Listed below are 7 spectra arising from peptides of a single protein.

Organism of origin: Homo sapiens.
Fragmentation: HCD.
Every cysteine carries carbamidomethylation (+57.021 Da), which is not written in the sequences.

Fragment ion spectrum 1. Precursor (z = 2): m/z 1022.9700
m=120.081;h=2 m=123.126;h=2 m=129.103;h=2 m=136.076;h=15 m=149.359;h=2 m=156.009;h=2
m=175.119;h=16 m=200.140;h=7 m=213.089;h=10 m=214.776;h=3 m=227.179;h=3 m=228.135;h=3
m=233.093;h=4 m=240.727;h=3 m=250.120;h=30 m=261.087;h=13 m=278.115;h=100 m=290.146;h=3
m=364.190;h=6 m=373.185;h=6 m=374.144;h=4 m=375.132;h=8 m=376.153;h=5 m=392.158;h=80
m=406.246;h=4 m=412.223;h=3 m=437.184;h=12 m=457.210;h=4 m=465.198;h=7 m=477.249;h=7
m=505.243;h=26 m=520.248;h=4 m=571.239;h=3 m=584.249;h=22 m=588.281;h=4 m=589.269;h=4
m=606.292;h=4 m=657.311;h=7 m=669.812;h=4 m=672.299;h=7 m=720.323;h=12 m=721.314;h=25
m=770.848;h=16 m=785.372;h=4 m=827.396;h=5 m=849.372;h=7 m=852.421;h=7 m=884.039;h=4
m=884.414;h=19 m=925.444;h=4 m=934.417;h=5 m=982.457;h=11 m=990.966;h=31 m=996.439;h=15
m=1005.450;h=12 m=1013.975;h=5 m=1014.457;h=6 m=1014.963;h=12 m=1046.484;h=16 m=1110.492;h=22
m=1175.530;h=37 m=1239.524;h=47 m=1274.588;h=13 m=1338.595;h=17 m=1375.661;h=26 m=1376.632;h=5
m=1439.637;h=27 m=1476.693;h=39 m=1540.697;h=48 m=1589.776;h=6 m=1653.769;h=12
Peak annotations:
175.12: y1 +R
290.15: y2 +D
437.18: y3 +M[Oxidation]
584.25: y4 +F
721.31: y5 +H
849.37: y6 +Q
996.44: y7 +F
1110.49: y8 +N
1239.52: y9 +E
1338.60: y10 +V
1439.64: y11 +T
720.32: y11(2+)
1540.70: y12 +T
770.85: y12(2+)
1653.77: y13 +I
827.40: y13(2+)
884.41: y14(2+) +N
278.12: b2 +NY
392.16: b3 +N
505.24: b4 +I
606.29: b5 +T
373.19: y3-CH4SO
657.31: y5-CH4SO
785.37: y6-CH4SO
1046.48: y8-CH4SO
1175.53: y9-CH4SO
1274.59: y10-CH4SO
1476.69: y12-CH4SO
1589.78: y13-CH4SO
261.09: b2-NH3
374.14: b3-H2O
375.13: b3-NH3
588.28: b5-H2O
589.27: b5-NH3
250.12: a2
477.25: a4
990.97: p-CH4SO(2+)
1013.98: p-H2O(2+)
1014.46: p-NH3(2+)
200.14: int(NI-CO)
228.14: int(NI)
120.08: Imm-F
136.08: Imm-Y
1014.96: p-NH3(2+)+i
Top candidate: NYNITTVENFQHFM[Oxidation]DR
Confidence in the match: 0.99

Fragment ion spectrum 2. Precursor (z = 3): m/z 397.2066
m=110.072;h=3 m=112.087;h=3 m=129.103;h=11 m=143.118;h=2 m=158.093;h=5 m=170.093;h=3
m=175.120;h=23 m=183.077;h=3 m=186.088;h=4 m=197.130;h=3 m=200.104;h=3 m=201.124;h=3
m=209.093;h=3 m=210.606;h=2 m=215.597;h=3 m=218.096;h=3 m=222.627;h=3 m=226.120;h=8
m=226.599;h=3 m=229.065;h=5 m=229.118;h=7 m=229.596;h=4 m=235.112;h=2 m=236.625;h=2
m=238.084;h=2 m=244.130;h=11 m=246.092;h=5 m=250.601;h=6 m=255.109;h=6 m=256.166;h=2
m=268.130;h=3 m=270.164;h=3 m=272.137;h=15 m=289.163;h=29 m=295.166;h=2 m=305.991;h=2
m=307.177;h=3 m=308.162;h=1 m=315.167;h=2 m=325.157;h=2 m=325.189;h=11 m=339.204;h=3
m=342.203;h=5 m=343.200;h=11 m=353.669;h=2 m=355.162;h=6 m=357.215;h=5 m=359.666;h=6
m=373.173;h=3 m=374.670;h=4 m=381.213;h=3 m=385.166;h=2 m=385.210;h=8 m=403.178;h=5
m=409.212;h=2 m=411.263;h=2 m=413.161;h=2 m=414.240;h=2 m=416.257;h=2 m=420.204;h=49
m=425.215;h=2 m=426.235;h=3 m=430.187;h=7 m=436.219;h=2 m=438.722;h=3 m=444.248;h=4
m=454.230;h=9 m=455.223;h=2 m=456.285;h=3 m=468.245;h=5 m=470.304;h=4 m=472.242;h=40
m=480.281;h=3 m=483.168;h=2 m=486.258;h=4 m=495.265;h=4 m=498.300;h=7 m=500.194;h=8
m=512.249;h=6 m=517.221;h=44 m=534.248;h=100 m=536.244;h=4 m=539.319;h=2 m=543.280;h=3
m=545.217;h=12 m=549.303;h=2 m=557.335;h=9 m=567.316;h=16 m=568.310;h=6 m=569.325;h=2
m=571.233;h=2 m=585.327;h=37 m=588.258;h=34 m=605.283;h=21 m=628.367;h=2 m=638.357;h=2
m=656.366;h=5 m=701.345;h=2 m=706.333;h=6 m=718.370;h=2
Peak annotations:
175.12: y1 +R
289.16: y2 +N
420.20: y3 +M
210.61: y3(2+)
534.25: y4 +N
605.28: y5 +A
718.37: y6 +L
244.13: b2 +DK
343.20: b3 +V
472.24: b4 +E
236.63: b4(2+)
585.33: b5 +L
656.37: b6 +A
158.09: y1-NH3
272.14: y2-NH3
403.18: y3-NH3
517.22: y4-NH3
588.26: y5-NH3
701.35: y6-NH3
226.12: b2-H2O
325.19: b3-H2O
454.23: b4-H2O
567.32: b5-H2O
638.36: b6-H2O
444.25: a4
557.34: a5
628.37: a6
186.09: int(AN)
201.12: int(VE-CO)
218.10: int(NM-CO)
229.12: int(VE)
246.09: int(NM)
339.20: int(KVE-H2O)
342.20: int(VEL)
357.22: int(KVE)
112.09: Imm-R-NH3
Top candidate: DKVELANMNR
Confidence in the match: 0.99

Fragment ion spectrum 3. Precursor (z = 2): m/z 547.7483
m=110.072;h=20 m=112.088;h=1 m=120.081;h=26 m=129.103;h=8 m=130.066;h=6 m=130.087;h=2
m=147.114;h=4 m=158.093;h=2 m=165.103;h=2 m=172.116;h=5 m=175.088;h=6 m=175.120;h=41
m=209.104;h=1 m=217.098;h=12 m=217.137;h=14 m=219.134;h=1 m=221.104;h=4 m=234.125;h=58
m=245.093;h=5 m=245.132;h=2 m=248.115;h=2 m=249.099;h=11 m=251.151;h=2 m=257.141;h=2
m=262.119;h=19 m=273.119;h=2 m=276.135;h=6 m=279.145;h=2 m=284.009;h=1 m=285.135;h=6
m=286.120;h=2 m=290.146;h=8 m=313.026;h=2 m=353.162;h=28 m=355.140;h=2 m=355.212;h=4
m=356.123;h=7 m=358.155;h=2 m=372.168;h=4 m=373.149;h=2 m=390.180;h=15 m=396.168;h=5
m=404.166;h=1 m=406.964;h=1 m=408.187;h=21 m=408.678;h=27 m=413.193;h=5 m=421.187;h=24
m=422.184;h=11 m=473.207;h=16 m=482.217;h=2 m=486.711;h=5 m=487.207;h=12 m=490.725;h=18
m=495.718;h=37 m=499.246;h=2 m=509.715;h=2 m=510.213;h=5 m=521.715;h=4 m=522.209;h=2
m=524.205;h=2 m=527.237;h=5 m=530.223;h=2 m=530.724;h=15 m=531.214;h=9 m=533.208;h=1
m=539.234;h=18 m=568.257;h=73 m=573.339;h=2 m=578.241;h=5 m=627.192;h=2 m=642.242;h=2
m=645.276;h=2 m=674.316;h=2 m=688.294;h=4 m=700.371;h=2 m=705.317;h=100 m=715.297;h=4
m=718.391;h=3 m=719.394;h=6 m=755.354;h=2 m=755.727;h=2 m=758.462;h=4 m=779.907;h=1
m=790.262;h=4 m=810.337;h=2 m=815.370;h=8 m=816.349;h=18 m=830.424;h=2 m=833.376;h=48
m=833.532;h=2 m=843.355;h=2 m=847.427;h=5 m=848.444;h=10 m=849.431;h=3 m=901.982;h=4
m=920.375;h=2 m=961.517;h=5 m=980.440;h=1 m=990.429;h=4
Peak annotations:
175.12: y1 +R
290.15: y2 +D
421.19: y3 +M
568.26: y4 +F
705.32: y5 +H
353.16: y5(2+)
833.38: y6 +Q
980.44: y7 +F
490.73: y7(2+)
262.12: b2 +NF
390.18: b3 +Q
527.24: b4 +H
920.38: b7 +FMD
158.09: y1-NH3
273.12: y2-NH3
688.29: y5-NH3
815.37: y6-H2O
816.35: y6-NH3
408.19: y6-H2O(2+)
408.68: y6-NH3(2+)
482.22: y7-NH3(2+)
245.09: b2-NH3
372.17: b3-H2O
373.15: b3-NH3
510.21: b4-NH3
234.13: a2
499.25: a4
539.23: p-NH3(2+)
257.14: int(HF-CO)
276.14: int(FQ)
285.14: int(HF)
413.19: int(FQH)
110.07: Imm-H
112.09: Imm-R-NH3
120.08: Imm-F
Top candidate: NFQHFMDR
Confidence in the match: 0.99

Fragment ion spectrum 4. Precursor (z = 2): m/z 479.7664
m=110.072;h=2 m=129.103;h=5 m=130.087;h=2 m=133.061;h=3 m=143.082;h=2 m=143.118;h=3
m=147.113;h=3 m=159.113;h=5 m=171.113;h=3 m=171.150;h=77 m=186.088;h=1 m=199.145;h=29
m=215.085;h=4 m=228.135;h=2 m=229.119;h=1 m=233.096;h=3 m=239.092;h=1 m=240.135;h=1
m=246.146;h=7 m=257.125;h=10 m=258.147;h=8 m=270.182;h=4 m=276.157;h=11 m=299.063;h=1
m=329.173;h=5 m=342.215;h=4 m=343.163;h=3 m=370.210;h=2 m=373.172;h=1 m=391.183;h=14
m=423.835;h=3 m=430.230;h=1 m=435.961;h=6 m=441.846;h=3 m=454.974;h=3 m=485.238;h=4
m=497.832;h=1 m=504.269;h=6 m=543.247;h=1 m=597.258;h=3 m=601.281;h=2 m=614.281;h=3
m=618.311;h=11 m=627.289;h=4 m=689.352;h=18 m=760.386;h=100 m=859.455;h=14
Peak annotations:
147.11: y1 +K
276.16: y2 +E
391.18: y3 +D
504.27: y4 +I
618.31: y5 +N
689.35: y6 +A
760.39: y7 +A
859.46: y8 +V
430.23: y8(2+)
199.15: b2 +VV
270.18: b3 +A
129.10: y1-H2O
130.09: y1-NH3
258.15: y2-H2O
373.17: y3-H2O
601.28: y5-NH3
171.15: a2
143.08: int(AA)
143.12: int(VA-CO)
171.11: int(VA)
186.09: int(AN)
228.14: int(NI)
229.12: int(ID)
257.13: int(AAN)
343.16: int(NID)
370.21: int(AANI)
Top candidate: VVAANIDEK
Confidence in the match: 0.99

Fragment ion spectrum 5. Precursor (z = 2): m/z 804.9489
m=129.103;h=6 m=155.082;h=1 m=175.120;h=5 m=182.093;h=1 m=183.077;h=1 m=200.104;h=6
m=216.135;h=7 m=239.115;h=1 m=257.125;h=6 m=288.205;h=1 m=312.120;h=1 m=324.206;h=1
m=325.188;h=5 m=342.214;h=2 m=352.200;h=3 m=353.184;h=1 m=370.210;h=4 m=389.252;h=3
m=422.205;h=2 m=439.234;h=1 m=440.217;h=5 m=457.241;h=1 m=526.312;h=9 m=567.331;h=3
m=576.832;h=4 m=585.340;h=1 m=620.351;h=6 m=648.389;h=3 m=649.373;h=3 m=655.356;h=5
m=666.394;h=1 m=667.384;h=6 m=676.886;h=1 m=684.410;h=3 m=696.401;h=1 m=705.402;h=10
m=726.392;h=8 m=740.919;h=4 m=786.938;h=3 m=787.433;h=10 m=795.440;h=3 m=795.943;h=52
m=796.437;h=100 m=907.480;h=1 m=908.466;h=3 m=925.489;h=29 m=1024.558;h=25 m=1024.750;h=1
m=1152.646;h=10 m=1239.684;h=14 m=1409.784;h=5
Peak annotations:
175.12: y1 +R
288.21: y2 +L
389.25: y3 +T
526.31: y4 +H
655.36: y5 +E
726.39: y6 +A
925.49: y8 +QA
1024.56: y9 +V
1152.65: y10 +K
576.83: y10(2+)
1239.68: y11 +S
620.35: y11(2+)
676.89: y12(2+) +L
1409.78: y13 +G
705.40: y13(2+)
740.92: y14(2+) +A
200.10: b2 +QA
257.13: b3 +G
370.21: b4 +L
457.24: b5 +S
585.34: b6 +K
684.41: b7 +V
907.48: y8-H2O
908.47: y8-NH3
696.40: y13-H2O(2+)
182.09: b2-H2O
183.08: b2-NH3
239.12: b3-H2O
352.20: b4-H2O
353.18: b4-NH3
439.23: b5-H2O
440.22: b5-NH3
567.33: b6-H2O
666.39: b7-H2O
667.38: b7-NH3
795.44: b8-NH3
342.21: a4
795.94: p-H2O(2+)
796.44: p-NH3(2+)
216.14: int(SK)
Top candidate: QAGLSKVQAAEHTLR
Confidence in the match: 0.99

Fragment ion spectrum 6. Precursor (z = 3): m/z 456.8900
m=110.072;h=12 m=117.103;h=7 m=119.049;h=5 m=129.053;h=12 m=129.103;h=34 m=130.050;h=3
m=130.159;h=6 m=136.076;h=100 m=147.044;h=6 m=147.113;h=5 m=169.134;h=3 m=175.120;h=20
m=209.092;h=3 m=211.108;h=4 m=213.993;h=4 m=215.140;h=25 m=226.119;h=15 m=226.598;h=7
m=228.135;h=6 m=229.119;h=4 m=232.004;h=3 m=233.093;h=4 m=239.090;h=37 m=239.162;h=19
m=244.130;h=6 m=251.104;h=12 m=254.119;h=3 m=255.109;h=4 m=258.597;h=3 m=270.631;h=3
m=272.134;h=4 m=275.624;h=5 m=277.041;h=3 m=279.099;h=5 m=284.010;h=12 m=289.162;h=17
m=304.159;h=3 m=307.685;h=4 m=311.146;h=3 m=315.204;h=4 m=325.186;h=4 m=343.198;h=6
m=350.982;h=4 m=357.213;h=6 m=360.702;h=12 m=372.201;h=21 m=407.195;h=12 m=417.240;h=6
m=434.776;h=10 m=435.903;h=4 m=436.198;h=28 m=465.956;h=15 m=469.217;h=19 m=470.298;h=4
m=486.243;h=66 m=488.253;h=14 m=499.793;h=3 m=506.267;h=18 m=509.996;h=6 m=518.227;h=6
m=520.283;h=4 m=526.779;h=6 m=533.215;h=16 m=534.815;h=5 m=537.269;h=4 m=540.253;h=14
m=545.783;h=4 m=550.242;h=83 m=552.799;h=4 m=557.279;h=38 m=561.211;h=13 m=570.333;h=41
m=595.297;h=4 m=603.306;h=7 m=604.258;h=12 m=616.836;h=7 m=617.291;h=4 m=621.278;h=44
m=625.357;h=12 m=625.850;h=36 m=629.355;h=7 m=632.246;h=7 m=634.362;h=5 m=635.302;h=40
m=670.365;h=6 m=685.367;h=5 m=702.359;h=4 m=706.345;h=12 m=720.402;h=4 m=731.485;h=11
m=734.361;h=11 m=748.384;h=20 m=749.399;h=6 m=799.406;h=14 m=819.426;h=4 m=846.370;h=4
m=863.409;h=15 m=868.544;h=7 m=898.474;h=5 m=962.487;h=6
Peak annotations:
175.12: y1 +R
289.16: y2 +N
436.20: y3 +M[Oxidation]
550.24: y4 +N
275.62: y4(2+)
621.28: y5 +A
311.15: y5(2+)
734.36: y6 +L
863.41: y7 +E
962.49: y8 +V
545.78: y9(2+) +K
603.31: y10(2+) +D
279.10: b2 +YD
407.20: b3 +K
506.27: b4 +V
635.30: b5 +E
748.38: b6 +L
819.43: b7 +A
272.13: y2-NH3
372.20: y3-CH4SO
486.24: y4-CH4SO
533.22: y4-NH3
557.28: y5-CH4SO
604.26: y5-NH3
670.37: y6-CH4SO
799.41: y7-CH4SO
846.37: y7-NH3
898.47: y8-CH4SO
537.27: y9-NH3(2+)
488.25: b4-H2O
617.29: b5-H2O
251.10: a2
211.11: int(VE-H2O)
229.12: int(VE)
244.13: int(DK)
343.20: int(DKV)
357.21: int(KVE)
470.30: int(KVEL)
136.08: Imm-Y
Top candidate: YDKVELANM[Oxidation]NR
Confidence in the match: 0.90

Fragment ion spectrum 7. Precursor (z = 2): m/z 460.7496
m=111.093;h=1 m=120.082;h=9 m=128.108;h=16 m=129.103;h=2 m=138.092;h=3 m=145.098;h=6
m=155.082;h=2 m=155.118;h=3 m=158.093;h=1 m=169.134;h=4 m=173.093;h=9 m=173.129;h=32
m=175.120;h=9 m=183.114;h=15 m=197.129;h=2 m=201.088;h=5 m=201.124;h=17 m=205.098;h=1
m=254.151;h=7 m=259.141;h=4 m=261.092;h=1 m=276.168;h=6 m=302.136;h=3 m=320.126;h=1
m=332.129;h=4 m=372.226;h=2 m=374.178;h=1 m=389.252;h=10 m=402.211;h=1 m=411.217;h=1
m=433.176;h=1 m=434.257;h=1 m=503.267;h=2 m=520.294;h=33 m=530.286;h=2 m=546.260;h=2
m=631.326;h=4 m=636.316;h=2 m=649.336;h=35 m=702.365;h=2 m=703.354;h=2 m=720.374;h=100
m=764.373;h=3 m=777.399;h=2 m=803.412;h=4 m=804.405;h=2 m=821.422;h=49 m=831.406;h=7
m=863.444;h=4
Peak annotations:
175.12: y1 +R
276.17: y2 +T
389.25: y3 +L
520.29: y4 +M
649.34: y5 +E
720.37: y6 +A
821.42: y7 +T
411.22: y7(2+)
201.12: b2 +VT
158.09: y1-NH3
259.14: y2-NH3
372.23: y3-NH3
503.27: y4-NH3
631.33: y5-H2O
702.37: y6-H2O
703.35: y6-NH3
803.41: y7-H2O
402.21: y7-H2O(2+)
183.11: b2-H2O
254.15: b3-H2O
173.13: a2
145.10: int(TA-CO)
155.08: int(TA-H2O)
173.09: int(TA)
201.09: int(AE)
261.09: int(EM)
302.14: int(TAE)
332.13: int(AEM)
374.18: int(EML)
433.18: int(TAEM)
Top candidate: VTAEMLTR
Confidence in the match: 0.99

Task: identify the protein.
Ubiquitin-like modifier-activating enzyme 5 (UBA5, Q9GZZ9).

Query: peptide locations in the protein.
VTAEMLTR (87-94), YDKVELANMNR (105-115), DKVELANMNR (106-115), QAGLSKVQAAEHTLR (122-136), NYNITTVENFQHFMDR (148-163), NFQHFMDR (156-163), VVAANIDEK (234-242).

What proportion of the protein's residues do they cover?
59 of 404 residues (15%).